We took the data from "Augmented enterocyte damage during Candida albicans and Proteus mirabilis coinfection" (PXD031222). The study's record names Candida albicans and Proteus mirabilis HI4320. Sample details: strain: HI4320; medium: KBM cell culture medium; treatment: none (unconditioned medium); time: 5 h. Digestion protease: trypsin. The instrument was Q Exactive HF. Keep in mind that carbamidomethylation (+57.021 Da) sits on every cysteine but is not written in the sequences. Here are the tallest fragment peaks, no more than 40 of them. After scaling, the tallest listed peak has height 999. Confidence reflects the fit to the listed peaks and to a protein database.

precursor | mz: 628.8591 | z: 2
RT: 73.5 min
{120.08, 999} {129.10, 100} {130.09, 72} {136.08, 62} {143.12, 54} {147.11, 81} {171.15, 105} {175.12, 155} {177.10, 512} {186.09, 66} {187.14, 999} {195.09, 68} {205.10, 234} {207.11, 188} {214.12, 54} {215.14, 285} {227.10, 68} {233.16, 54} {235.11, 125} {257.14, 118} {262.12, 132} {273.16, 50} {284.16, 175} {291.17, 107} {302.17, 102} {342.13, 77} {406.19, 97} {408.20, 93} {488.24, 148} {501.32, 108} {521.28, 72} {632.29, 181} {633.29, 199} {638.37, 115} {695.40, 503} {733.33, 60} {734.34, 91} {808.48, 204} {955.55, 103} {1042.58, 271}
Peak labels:
- y1, 175.12
- y4, 501.32
- y5, 638.37
- y6, 695.40
- y7, 808.48
- y8, 955.55
- y9, 1042.58
- b2, 215.14
- b3, 302.17
- b3-H2O, 284.16
- a2, 187.14
- int GH, 195.09
- int SF-CO, 207.11
- int NV, 214.12
- int SF, 235.11
- int GHNV, 408.20
- F immonium, 120.08
Best hit: TLSFLGHNVIR
P(correct): 99%
Mods: none
Monoisotopic mass: 1255.7037 Da
Explained intensity: 62%
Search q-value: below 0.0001
Taxon: Proteus mirabilis
Measured neutral mass: 1255.704 Da
Order taken from the database: T1-L2, N8-I10
Likely co-fragmented peptide: GFGFITPEDGSK [z=2] - y1 147.11, b2 205.10, b3 262.12, y3 291.17, y4 406.19, y6 632.29